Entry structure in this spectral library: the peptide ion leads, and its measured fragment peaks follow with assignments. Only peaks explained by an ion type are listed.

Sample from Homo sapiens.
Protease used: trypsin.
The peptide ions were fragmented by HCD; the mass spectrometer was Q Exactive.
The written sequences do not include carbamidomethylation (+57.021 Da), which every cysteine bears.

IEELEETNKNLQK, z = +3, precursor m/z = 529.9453
101.07 = 7 imm Q,
102.06 = 21 imm E,
129.10 = 42 y1-H2O,
130.09 = 20 y1-NH3,
147.11 = 34 y1,
215.14 = 100 a2,
225.12 = 9 b2-H2O,
231.10 = 14 ET internal,
241.08 = 14 EE-H2O internal,
243.13 = 57 b2,
257.16 = 8 y2-H2O,
258.14 = 18 y2-NH3,
259.09 = 33 EE internal,
275.17 = 10 y2,
354.17 = 17 b3-H2O,
372.18 = 17 b3,
487.77 = 7 y8(2+),
502.30 = 13 y4,
543.28 = 13 y9-H2O(2+),
552.29 = 17 y9(2+),
608.83 = 23 y10(2+),
630.39 = 9 y5,
664.35 = 21 y11-H2O(2+),
673.35 = 26 y11(2+),
728.87 = 16 y12-H2O(2+),
737.87 = 32 y12(2+),
744.43 = 13 y6,
845.48 = 29 y7,
974.52 = 31 y8,
1085.56 = 7 y9-H2O,
1103.57 = 29 y9,
1216.65 = 8 y10
Confidence: almost certain, 99%